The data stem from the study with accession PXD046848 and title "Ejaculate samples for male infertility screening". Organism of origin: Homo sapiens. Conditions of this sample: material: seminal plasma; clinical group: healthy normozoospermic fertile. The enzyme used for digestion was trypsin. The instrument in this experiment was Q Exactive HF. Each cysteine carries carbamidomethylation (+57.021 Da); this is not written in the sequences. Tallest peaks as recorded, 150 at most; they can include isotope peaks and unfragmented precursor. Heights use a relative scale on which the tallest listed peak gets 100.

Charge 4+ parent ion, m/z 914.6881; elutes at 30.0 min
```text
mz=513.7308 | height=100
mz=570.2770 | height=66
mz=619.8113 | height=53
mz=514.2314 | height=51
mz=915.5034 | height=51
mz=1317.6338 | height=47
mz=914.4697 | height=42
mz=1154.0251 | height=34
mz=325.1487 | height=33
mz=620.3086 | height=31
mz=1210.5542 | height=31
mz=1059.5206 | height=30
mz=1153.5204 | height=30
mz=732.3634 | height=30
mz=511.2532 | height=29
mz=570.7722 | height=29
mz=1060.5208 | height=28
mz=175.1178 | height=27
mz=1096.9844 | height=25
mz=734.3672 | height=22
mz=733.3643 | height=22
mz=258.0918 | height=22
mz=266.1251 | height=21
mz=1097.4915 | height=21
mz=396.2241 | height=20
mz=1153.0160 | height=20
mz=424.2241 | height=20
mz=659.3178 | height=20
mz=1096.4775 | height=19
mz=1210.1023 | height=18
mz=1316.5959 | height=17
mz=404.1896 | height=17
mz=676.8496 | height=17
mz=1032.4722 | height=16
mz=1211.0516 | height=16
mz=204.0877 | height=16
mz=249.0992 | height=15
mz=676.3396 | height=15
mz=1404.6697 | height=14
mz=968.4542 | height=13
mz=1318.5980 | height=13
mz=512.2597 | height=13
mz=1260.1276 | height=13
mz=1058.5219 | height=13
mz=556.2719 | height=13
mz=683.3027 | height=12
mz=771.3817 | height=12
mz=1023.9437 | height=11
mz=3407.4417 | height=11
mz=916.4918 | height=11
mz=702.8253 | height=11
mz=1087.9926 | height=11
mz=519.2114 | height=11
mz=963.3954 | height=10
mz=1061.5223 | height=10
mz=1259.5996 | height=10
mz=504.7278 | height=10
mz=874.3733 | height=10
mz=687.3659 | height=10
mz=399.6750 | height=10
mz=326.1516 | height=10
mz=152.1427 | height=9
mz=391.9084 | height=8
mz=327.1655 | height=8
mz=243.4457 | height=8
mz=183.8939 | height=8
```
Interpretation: HQHGSHGGLDIVIIEQEDDSDRHLAQHLNNDR (prob. 90%)
Modifications: none
Calculated monoisotopic mass: 3654.7272 Da
Mass error: -1.1 ppm
Cleavages seen: 10 of 31
Protein match: Semenogelin-1 (SEMG1, P04279)
Organism: Homo sapiens
Neutral mass: 3654.723 Da
Order taken from the database: H1-Q2, H3-G8, L9-D10, E15-D21, R22-N29, N30-D31
Assigned peaks:
513.7308: b10++
570.2770: b11++
619.8113: b12++
514.2314: b10++ M+1
1154.0251: y19++ M+2
620.3086: b12++ M+1
1153.5204: y19++ M+1
175.1178: y1
1096.9844: y18++ M+1
266.1251: b2
1097.4915: y18++ M+2
1153.0160: y19++
1096.4775: y18++
404.1896: y3
1032.4722: b19-NH3++
249.0992: b2-NH3
676.3396: b13++
1087.9926: y18-NH3++
504.7278: b10-H2O++
687.3659: y11++
399.6750: b8++